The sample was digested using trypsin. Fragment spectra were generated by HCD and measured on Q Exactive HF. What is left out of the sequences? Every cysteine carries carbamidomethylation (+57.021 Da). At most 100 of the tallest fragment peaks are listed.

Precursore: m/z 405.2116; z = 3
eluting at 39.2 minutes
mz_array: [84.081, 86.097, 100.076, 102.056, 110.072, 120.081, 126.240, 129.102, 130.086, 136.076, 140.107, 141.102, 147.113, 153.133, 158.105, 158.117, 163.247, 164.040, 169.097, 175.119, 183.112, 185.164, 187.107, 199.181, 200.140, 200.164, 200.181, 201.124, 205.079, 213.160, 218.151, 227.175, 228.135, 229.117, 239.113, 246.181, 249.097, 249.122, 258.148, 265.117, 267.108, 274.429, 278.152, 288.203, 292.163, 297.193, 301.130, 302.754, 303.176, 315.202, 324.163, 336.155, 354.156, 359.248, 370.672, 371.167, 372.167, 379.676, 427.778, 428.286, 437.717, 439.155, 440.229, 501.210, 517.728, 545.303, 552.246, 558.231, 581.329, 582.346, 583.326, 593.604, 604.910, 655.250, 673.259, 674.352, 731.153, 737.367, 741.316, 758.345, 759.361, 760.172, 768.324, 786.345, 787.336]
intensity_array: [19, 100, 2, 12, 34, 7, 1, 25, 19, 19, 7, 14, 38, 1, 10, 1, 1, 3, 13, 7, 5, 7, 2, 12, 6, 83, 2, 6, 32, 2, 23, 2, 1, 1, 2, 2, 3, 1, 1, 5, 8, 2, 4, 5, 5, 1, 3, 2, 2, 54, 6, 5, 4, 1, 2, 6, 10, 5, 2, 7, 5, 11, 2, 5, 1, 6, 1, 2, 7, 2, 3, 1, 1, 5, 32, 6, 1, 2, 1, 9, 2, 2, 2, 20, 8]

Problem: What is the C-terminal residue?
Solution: Lysine [K].

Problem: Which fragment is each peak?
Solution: 86.097 is imm L/I, 315.202 is y_3, 147.113 is y_1, 110.072 is imm H, 673.259 is b_6, 129.102 is y_1-H2O, 218.151 is y_2, 786.345 is b_7, 84.081 is imm K-NH3, 136.076 is imm Y, 130.086 is y_1-NH3, 141.102 is int PA-CO, 169.097 is int PA, 199.181 is int LL-CO, 102.056 is imm E, 439.155 is int HEGD, 372.167 is b_3, 158.105 is y_3^2, 758.345 is a_7, 267.108 is int HE, 428.286 is y_4, 200.140 is y_2-H2O, 201.124 is y_2-NH3, 501.210 is b_4, 655.250 is b_6-H2O, 354.156 is b_3-H2O, 249.097 is int HE-H2O, 301.130 is int YH, 227.175 is int LL, 239.113 is int HE-CO, 558.231 is b_5, 297.193 is y_3-H2O, 229.117 is int DL

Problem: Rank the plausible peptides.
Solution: AYHEGDLLPAK, 99%

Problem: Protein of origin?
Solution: RE03883p (Dmel\CG13321, Q7JZZ3), residues 177 to 187.

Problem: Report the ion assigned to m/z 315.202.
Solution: m/z: 315.202 | Ion: y_3 | Description: the last 3 residues (PAK), charge 1+

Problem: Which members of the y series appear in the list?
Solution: y1, y2, y3 and y4.